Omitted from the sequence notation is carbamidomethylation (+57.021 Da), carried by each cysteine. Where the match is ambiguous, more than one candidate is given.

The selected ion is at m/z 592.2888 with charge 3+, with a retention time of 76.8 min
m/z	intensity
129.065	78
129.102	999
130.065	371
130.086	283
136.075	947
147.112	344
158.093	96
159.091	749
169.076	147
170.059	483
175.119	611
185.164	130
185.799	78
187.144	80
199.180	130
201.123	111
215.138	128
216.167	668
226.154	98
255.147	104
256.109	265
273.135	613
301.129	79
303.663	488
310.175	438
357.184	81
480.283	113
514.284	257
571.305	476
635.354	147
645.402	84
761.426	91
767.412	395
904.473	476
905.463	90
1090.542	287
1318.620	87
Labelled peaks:
147.11 → y1
310.18 → y2
480.28 → y4
767.41 → y7
904.47 → y8
1090.54 → y9
301.13 → b2
129.10 → y1-H2O
130.09 → y1-NH3
273.14 → a2
136.08 → imm(Y)
159.09 → imm(W)
Sequences that fit: {"NWGNNVWHGMVGIYK": 0.99}
PTMs: none | Chemical formula: C82H115N23O20S | Precursor error: +2.0 ppm | Explained intensity: 52% | Backbone bonds with an ion: 7 of 14 | Species: Streptococcus mutans | Order not shown by the fragments: N1-W2, G3-V6, G9-V11, G12-I13

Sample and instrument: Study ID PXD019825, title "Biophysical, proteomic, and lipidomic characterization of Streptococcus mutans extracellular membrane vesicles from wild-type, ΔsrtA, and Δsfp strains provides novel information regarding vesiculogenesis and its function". Taxonomy: Streptococcus mutans serotype C. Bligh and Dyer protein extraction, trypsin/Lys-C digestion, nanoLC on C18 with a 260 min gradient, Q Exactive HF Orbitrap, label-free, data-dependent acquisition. Conditions of this sample: material: cytoplasmic membrane; medium: Terleckyj defined medium; genotype: wild type. Protein digestion was performed with trypsin. Instrument for these spectra: Q Exactive HF.